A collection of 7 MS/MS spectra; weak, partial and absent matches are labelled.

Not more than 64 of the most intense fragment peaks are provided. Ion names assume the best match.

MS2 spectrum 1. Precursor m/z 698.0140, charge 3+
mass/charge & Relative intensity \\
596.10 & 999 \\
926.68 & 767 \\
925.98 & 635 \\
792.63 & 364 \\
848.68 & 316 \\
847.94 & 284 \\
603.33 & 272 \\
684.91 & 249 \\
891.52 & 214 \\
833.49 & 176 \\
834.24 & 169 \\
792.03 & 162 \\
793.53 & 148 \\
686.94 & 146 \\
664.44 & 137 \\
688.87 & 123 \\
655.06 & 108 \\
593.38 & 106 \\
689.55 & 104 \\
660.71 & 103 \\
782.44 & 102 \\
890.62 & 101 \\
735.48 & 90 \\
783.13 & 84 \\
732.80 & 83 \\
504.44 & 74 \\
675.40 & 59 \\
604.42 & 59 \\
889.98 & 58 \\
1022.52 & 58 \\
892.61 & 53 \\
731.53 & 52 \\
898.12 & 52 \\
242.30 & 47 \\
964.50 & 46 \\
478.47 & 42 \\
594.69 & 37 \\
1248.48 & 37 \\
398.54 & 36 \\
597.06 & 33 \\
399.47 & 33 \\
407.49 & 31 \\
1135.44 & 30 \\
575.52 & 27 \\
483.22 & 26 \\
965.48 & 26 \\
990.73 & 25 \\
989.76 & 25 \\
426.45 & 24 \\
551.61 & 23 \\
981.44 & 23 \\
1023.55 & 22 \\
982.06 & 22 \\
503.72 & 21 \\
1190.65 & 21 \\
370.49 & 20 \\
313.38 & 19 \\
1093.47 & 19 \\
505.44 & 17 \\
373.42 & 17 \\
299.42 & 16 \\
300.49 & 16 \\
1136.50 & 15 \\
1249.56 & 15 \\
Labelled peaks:
  242.30 b2
  551.61 y10++
  660.71 y18+++
  675.40 y12++
  732.80 y13++
  782.44 y14++
  847.94 y15++
  890.62 b8
  925.98 y17++
  964.50 y9
  965.48 y9 M+1
Shortlist:
1) IQGVMVDFTHPSGVYANTR (confidence 99%)
Error: -0.3 ppm
From protein: 4-hydroxy-tetrahydrodipicolinate reductase (dapB, B1XIL4)

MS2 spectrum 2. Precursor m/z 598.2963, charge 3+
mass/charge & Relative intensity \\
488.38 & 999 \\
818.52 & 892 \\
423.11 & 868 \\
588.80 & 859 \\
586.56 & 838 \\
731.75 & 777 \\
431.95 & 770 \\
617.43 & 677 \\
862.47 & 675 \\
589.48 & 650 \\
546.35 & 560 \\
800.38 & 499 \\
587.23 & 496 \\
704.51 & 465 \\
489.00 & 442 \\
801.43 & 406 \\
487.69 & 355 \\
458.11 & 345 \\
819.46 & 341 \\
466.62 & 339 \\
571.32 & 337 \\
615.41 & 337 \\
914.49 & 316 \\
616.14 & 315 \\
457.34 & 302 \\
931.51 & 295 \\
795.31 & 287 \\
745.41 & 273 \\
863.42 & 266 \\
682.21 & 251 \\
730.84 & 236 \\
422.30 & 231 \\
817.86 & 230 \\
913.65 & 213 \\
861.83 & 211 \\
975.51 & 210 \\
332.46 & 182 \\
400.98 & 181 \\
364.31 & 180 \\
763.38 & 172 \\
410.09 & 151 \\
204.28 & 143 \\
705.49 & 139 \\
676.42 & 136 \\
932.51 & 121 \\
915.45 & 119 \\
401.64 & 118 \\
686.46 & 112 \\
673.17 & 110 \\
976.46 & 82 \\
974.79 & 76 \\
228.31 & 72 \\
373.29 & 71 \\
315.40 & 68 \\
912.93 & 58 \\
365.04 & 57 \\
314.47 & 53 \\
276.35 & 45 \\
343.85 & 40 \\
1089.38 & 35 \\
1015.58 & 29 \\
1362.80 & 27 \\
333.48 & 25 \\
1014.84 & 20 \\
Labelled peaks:
  204.28 y2
  276.35 b2
  315.40 y3-NH3
  332.46 y3
  373.29 b3-H2O
  400.98 y8-H2O++
  410.09 y8++
  431.95 b8++
  466.62 y9++
  488.38 b9++
  546.35 y5
  588.80 b11++
  615.41 b12-H2O++
  617.43 y6
  673.17 b13-H2O++
  676.42 b6
  682.21 b13++
  686.46 y7-H2O
  704.51 y7
  705.49 y7 M+1
  731.75 b14++
  745.41 b7-H2O
  763.38 b7
  795.31 b15++
  818.52 y8
  819.46 y8 M+1
  862.47 b8
  863.42 b8 M+1
  931.51 y9
  932.51 y9 M+1
  975.51 b9
  976.46 b9 M+1
  1362.80 b13
Shortlist:
1) M(ox)QDAITSVINSADVQGK (confidence 99%)
Error: -0.1 ppm
From protein: Allophycocyanin beta subunit (apcB, O68970)

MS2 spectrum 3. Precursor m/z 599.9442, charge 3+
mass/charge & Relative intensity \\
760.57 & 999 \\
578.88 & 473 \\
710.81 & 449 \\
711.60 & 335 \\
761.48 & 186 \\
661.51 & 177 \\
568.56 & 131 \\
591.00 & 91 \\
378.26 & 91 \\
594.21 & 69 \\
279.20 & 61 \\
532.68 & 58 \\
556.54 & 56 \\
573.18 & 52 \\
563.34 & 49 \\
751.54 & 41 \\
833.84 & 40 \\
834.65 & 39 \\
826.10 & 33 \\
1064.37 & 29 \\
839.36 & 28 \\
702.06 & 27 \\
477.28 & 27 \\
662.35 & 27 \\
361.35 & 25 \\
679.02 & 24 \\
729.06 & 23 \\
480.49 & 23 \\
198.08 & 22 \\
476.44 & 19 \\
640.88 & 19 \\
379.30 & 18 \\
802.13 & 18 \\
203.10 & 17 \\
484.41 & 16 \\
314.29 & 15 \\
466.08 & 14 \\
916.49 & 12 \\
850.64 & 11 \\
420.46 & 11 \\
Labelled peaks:
  279.20 b2
  361.35 y3
  378.26 b3
  379.30 b3 M+1
  477.28 b4
  480.49 b8++
  532.68 y9++
  556.54 y14+++
  563.34 y5
  594.21 parent-H2O+++
  661.51 y11++
  702.06 y12-H2O++
  710.81 y12++
  751.54 y13-H2O++
  760.57 y13++
  833.84 y14++
  839.36 y7
Shortlist:
1) MM(ox)VVKEPQEM(ox)SDSVR (confidence 60%)
2) M(ox)MVVKEPQEM(ox)SDSVR (confidence 40%)
Too few site-determining ions to place the modification firmly.
From protein: NAD(P)H-quinone oxidoreductase subunit 2 (ndhB, Q8KX56)

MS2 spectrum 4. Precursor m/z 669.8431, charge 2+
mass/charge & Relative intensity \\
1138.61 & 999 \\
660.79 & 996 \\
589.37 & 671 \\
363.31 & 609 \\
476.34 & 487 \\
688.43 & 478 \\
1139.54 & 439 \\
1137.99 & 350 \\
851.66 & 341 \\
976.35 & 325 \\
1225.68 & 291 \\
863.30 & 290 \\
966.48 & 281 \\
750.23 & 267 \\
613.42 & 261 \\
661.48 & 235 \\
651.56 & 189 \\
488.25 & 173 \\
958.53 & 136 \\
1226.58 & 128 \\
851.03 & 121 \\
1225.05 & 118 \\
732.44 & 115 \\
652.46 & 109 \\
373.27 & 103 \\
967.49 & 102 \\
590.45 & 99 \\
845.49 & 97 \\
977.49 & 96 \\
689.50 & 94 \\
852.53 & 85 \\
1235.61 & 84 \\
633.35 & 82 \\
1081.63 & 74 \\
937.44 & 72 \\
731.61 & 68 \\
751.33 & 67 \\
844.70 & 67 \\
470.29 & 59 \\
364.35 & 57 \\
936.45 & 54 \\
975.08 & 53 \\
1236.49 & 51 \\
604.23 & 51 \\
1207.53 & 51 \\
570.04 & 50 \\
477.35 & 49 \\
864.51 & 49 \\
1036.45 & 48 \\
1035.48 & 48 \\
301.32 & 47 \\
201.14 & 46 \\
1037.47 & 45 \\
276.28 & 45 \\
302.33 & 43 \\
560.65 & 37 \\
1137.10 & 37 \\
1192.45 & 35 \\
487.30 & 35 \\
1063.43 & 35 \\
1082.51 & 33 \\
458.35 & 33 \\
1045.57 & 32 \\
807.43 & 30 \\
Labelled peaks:
  201.14 b2
  276.28 y2
  363.31 y3
  364.35 y3 M+1
  373.27 b4
  458.35 y4-H2O
  470.29 b5-H2O
  476.34 y4
  477.35 y4 M+1
  488.25 b5
  570.04 y10++
  589.37 y5
  590.45 y5 M+1
  613.42 y11++
  633.35 b6-H2O
  651.56 b6
  660.79 parent-H2O++
  688.43 y6
  689.50 y6 M+1
  732.44 b7-H2O
  750.23 b7
  751.33 b7 M+1
  845.49 b8-H2O
  851.66 y7
  852.53 y7 M+1
  863.30 b8
  958.53 b9-H2O
  966.48 y8
  967.49 y8 M+1
  976.35 b9
  977.49 b9 M+1
  1035.48 a10
  1045.57 b10-H2O
  1081.63 y9
  1082.51 y9 M+1
  1138.61 y10
  1139.54 y10 M+1
  1192.45 b11
  1207.53 y11-H2O
  1225.68 y11
  1226.58 y11 M+1
Shortlist:
1) LSGDDYVLLSEK (confidence 99%)
Error: +0.1 ppm
From protein: Co-chaperonin GroES (groES, B1XK80)

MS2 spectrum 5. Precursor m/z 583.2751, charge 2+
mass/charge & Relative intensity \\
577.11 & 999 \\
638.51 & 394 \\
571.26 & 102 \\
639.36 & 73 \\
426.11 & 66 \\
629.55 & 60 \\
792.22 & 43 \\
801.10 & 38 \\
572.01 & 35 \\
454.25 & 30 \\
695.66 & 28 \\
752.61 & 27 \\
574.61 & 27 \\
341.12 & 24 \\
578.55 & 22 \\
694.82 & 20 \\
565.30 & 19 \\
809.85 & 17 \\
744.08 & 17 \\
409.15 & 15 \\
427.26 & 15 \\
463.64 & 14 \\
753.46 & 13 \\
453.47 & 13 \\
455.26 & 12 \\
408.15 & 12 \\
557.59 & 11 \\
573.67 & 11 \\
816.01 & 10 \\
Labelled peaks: none
Shortlist: unidentified

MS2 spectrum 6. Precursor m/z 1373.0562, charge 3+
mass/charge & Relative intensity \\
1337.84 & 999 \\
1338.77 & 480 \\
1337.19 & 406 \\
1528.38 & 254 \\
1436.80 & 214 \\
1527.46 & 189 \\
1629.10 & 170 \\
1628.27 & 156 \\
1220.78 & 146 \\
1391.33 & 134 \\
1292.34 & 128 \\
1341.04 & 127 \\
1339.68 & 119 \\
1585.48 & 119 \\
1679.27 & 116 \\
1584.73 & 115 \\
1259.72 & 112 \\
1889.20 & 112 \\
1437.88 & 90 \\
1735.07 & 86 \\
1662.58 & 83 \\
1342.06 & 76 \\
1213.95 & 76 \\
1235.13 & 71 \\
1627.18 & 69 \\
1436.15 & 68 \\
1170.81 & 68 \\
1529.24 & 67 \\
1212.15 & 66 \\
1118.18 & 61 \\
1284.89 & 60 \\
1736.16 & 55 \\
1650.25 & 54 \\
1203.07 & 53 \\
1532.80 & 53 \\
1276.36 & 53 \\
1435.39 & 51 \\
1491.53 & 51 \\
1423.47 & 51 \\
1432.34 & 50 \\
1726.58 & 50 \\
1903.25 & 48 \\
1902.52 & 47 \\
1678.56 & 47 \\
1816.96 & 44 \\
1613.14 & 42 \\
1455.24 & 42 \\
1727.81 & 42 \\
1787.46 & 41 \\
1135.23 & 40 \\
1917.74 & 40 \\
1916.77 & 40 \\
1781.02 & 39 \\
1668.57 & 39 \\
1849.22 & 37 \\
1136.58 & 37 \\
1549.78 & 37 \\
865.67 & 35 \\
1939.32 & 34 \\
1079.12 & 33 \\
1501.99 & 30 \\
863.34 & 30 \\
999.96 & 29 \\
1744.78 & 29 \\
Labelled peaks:
  865.67 b8
  1220.78 b23++ or a12
  1259.72 y36+++
  1284.89 b24++
  1337.84 y13
  1338.77 y13 M+1
  1341.04 b25++
  1435.39 y27++
  1436.80 y14
  1437.88 y14 M+1
  1627.18 y31++
  1662.58 y32++
  1726.58 y33++
  1735.07 y17
  1736.16 y17 M+1
Shortlist:
1) DILPNLQAGNVLSFAHGFNINFGQIVPPADVDVVMVAPK (confidence 90%)
Error: -0.9 ppm
From protein: Ketol-acid reductoisomerase (NADP(+)) (ilvC, B1XL20)

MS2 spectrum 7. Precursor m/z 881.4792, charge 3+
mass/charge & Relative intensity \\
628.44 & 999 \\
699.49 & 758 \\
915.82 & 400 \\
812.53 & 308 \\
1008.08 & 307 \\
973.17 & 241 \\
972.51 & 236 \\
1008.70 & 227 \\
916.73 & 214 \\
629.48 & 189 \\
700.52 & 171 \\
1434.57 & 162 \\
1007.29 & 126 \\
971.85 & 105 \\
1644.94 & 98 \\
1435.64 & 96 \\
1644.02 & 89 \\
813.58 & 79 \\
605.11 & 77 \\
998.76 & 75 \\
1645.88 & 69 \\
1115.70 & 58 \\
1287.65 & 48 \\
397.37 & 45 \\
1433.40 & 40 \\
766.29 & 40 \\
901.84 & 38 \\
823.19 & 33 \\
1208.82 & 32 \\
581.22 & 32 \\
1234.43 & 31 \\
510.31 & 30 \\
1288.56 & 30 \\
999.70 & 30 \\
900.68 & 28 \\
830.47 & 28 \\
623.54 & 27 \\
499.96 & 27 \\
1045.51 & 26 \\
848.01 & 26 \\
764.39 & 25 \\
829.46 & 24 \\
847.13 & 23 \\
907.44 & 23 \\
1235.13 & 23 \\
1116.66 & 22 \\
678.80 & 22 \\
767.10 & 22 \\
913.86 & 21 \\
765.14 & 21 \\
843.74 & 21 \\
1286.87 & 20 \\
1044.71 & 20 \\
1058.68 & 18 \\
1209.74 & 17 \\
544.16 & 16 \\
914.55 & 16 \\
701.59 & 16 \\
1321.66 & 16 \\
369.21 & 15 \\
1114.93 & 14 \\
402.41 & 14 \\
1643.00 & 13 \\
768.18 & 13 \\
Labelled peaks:
  628.44 y5
  629.48 y5 M+1
  699.49 y6
  700.52 y6 M+1
  812.53 y7
  813.58 y7 M+1
  915.82 b15++ or y15-NH3++
  971.85 y16-H2O++
  972.51 b16++
  1008.08 b17++
  1208.82 y10-H2O
  1209.74 y10-H2O M+1
Shortlist:
1) VRLQGELLQIEHWEVIAPMPQR (confidence 75%)

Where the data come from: The study's record names Synechococcus sp. and Picosynechococcus sp. PCC 7002. Proteins were digested with trypsin. Analysis was carried out on Q Exactive HF-X. Fragment m/z values are accurate only to about 0.5.